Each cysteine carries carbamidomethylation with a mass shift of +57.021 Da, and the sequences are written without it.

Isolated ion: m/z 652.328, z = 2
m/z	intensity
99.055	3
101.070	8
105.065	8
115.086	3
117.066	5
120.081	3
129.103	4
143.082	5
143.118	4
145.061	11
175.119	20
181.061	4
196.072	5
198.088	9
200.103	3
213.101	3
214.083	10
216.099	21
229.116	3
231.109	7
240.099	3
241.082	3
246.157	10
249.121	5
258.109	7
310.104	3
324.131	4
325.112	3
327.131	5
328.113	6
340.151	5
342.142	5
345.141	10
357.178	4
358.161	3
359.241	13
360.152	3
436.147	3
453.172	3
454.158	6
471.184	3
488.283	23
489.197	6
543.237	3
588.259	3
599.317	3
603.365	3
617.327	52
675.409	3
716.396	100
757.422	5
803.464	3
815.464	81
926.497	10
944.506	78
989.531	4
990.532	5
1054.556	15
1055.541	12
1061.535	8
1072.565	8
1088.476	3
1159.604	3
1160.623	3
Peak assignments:
175.12  y1 +R
246.16  y2 +A
359.24  y3 +L
488.28  y4 +E
617.33  y5 +E
716.40  y6 +V
815.46  y7 +V
944.51  y8 +E
1072.57  y9 +Q
1159.60  y10 +S
145.06  b2 +GS
360.15  b4 +SQ
489.20  b5 +E
588.26  b6 +V
599.32  y5-H2O
926.50  y8-H2O
1054.56  y9-H2O
1055.54  y9-NH3
214.08  b3-H2O
342.14  b4-H2O
471.18  b5-H2O
117.07  a2
198.09  internal-SQ-H2O
216.10  internal-SQ
240.10  internal-QE-H2O
258.11  internal-QE
327.13  internal-SQE-H2O
340.15  internal-VEE-H2O
345.14  internal-SQE
357.18  internal-QEV
358.16  internal-VEE
101.07  immonium Q
Proposed peptide: GSSQEVVEELAR
Chance of being right: 0.99
Lower-ranked matches: none
Modified residues: none; Calculated mass: 1302.6416 Da; Backbone bonds with an ion: 10 of 11; Organism: Streptomyces rimosus; Precursor neutral mass: 1302.641 Da

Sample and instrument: The sample was taken from Streptomyces rimosus subsp. rimosus. Experimental condition: material: cells. The peptides come from proteins digested with trypsin. What were the spectra measured on? Q Exactive HF. Fragment peaks have been charge-reduced to 1+ wherever their charge could be determined.